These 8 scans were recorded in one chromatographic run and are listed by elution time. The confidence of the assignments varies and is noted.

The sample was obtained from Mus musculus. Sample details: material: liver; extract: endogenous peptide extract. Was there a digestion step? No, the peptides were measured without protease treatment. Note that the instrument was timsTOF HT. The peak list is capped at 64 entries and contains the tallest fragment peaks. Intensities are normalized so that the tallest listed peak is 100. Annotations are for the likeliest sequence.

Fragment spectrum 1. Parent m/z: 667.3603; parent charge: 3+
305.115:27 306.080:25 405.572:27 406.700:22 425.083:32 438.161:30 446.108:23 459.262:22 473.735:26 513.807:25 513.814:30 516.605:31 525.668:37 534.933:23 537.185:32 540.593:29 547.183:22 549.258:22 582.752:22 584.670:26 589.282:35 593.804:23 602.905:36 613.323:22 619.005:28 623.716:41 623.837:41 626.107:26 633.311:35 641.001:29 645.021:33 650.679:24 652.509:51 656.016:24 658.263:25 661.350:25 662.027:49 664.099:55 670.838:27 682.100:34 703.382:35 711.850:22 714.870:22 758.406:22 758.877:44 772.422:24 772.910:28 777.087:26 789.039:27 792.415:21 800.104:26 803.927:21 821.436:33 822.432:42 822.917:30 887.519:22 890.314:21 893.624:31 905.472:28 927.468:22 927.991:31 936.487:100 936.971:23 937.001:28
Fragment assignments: y8(2+) = 513.807; y11(2+) = 703.382; y13(2+) = 821.436; y15(2+) = 936.487; b10(2+) = 633.311; b13(2+) = 822.432; precursor-H2O(3+) = 661.350
Plausible peptides:
1) KTEVHESYYKHLKPLQ (confidence 90%)
Elemental formula: C92H142N24O26; Calculated monoisotopic mass: 1999.0527 Da; Error: +3.2 ppm

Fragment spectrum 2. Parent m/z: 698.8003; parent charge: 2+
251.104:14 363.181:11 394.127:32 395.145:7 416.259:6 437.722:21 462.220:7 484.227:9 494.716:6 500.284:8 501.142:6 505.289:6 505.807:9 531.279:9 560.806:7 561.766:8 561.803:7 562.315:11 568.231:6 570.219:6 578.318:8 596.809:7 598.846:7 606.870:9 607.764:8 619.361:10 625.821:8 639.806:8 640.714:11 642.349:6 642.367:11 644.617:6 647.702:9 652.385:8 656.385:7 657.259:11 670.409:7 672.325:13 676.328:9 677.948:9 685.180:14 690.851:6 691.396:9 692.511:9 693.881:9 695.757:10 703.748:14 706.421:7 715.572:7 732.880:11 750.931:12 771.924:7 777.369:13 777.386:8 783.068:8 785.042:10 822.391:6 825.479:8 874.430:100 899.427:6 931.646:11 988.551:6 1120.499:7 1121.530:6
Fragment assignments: y6 = 676.328; y7 = 777.369; y8 = 874.430; y8(2+) = 437.722; b3 = 394.127; a2 = 251.104
Plausible peptides:
1) DYDEPTDSLDAR (confidence 90%)
Elemental formula: C57H85N15O26; Calculated monoisotopic mass: 1395.5790 Da; Error: +5.0 ppm

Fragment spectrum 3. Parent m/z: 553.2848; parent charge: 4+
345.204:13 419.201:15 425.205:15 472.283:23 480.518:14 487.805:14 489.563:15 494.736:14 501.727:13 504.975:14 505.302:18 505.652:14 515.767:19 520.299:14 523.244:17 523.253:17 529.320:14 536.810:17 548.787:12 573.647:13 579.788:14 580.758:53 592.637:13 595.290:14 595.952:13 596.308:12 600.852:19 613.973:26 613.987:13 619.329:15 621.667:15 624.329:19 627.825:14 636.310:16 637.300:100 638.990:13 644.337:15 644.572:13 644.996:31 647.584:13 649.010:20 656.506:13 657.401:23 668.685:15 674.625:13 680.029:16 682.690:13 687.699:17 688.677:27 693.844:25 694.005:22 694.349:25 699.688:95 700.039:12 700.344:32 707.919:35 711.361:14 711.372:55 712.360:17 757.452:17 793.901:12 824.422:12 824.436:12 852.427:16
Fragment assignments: y5 = 624.329; y6 = 711.372; y7 = 824.436; y15(3+) = 613.973; y18(3+) = 699.688; b10(2+) = 579.788; b11(2+) = 637.300; b11(3+) = 425.205; b12(2+) = 693.844; b14(2+) = 793.901; b18(3+) = 688.677; y6-NH3 = 694.349; b6-NH3 = 619.329; precursor-H2O(4+) = 548.787
Plausible peptides:
1) IGTVHQQQHEDILSKTFTQ (confidence 90%)
Elemental formula: C96H152N28O32; Calculated monoisotopic mass: 2209.1127 Da; Error: -1.2 ppm

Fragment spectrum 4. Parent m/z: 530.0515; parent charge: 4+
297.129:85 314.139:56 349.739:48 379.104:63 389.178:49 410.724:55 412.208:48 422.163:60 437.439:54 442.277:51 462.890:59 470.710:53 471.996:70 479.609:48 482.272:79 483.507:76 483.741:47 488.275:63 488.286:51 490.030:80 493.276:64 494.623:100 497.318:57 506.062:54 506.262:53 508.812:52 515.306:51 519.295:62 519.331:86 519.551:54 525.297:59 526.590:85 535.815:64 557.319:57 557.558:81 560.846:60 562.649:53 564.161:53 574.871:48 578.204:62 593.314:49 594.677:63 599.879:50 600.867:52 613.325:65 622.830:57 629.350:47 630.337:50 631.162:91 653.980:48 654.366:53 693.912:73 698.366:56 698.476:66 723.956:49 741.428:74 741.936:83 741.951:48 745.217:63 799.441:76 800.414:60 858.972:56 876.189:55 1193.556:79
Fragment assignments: y6 = 698.476; y6(2+) = 349.739; y10(2+) = 535.815; y11(2+) = 599.879; y14(2+) = 741.428; y14(3+) = 494.623; y14(2+) iso1 = 741.936
Plausible peptides:
1) IIFFDPDAKGLSDPGKIKR (confidence 60%)

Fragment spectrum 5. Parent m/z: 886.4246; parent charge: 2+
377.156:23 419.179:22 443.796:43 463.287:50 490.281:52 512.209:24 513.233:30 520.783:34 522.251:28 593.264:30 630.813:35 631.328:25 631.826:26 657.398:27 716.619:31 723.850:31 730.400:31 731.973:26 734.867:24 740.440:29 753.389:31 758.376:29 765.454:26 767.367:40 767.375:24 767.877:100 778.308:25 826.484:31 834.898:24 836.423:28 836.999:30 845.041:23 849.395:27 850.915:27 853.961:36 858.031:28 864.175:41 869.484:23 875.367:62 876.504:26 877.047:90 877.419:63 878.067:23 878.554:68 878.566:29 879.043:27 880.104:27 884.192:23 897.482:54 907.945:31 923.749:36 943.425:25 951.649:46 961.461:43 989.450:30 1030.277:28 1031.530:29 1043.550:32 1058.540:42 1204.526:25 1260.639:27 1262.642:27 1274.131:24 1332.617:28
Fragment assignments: y4 = 512.209; y6 = 778.308; y7 = 875.367; y10 = 1204.526; b9 = 897.482; b12 = 1260.639; b12(2+) = 630.813; b13(2+) = 723.850; b14(2+) = 767.375; b8-NH3 = 767.367; b14-H2O(2+) = 758.376; a9 = 869.484; precursor-H2O(2+) = 877.419
Plausible peptides:
1) (ac)-AAAVGRDTLPEHWSYG (confidence 90%)
Elemental formula: C79H114N22O25; Calculated monoisotopic mass: 1770.8325 Da; Error: +1.2 ppm

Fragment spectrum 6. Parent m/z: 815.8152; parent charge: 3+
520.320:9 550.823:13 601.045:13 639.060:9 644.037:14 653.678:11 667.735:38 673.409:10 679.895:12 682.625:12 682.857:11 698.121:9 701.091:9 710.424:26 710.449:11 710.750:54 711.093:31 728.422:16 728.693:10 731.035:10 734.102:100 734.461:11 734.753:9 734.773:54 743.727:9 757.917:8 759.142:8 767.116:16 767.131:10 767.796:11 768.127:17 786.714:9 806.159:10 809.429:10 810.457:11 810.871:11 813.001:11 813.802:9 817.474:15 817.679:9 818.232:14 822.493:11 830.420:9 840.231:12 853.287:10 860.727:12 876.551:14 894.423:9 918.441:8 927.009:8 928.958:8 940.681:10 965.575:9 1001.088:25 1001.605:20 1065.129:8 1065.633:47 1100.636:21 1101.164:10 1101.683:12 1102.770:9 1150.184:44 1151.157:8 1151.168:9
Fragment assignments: b19(2+) = 965.575; b20(2+) = 1001.088; b21(2+) = 1065.129; b22(2+) = 1100.636; b23(2+) = 1150.184
Plausible peptides:
1) TVKKIAIFGATGRTGLTTLAQAVQ (confidence 60%)

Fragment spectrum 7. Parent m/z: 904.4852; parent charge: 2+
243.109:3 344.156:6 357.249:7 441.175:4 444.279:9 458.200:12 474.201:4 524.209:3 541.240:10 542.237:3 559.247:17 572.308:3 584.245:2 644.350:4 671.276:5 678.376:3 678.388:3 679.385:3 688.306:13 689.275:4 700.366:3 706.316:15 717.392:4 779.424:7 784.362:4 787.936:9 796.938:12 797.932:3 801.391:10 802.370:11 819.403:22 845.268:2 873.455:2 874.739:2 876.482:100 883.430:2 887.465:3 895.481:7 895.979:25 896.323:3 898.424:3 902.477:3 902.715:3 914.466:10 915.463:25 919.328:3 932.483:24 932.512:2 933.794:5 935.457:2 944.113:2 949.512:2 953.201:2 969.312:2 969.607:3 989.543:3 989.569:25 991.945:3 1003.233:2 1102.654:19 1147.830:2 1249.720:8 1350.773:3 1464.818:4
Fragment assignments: y3 = 357.249; y4 = 444.279; y6 = 678.388; y7 = 779.424; y8 = 876.482; y9 = 989.569; y10 = 1102.654; y11 = 1249.720; y12 = 1350.773; y13 = 1464.818; y14(2+) = 796.938; b3 = 344.156; b4 = 458.200; b5 = 559.247; b6 = 706.316; b7 = 819.403; b8 = 932.483; y14-H2O(2+) = 787.936; b4-NH3 = 441.175; b5-H2O = 541.240; b6-H2O = 688.306; b7-H2O = 801.391; b7-NH3 = 802.370; b8-H2O = 914.466; b8-NH3 = 915.463; precursor-H2O(2+) = 895.481; precursor-NH3(2+) = 895.979; int. QN = 243.109
Plausible peptides:
1) SQQNTFLIPTSFSPLK (confidence 99%)
Elemental formula: C83H130N20O25; Calculated monoisotopic mass: 1806.9516 Da; Error: +2.3 ppm

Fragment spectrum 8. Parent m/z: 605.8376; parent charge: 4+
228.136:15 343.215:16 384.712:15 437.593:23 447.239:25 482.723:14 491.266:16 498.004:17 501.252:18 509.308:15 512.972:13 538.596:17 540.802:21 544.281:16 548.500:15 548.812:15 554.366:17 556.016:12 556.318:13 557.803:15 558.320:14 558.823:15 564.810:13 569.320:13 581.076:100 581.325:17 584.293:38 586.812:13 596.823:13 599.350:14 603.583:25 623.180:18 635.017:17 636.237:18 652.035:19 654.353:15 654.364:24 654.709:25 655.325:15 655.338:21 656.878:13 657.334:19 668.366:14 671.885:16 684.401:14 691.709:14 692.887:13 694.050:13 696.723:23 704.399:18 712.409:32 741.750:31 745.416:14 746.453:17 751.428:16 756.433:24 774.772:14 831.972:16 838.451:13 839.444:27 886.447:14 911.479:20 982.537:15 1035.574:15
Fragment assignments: y3 = 447.239; y4 = 584.293; y5 = 655.325; y6(2+) = 384.712; y7 = 839.444; y9(2+) = 491.266; y10(2+) = 540.802; y11(2+) = 569.320; y13(2+) = 654.364; y16(2+) = 831.972; y20(3+) = 694.050; b9 = 886.447
Plausible peptides:
1) TPAAQAAFQKVVAGVAAALAHKYH (confidence 99%)
Elemental formula: C111H174N32O29; Calculated monoisotopic mass: 2419.3124 Da; Error: +3.7 ppm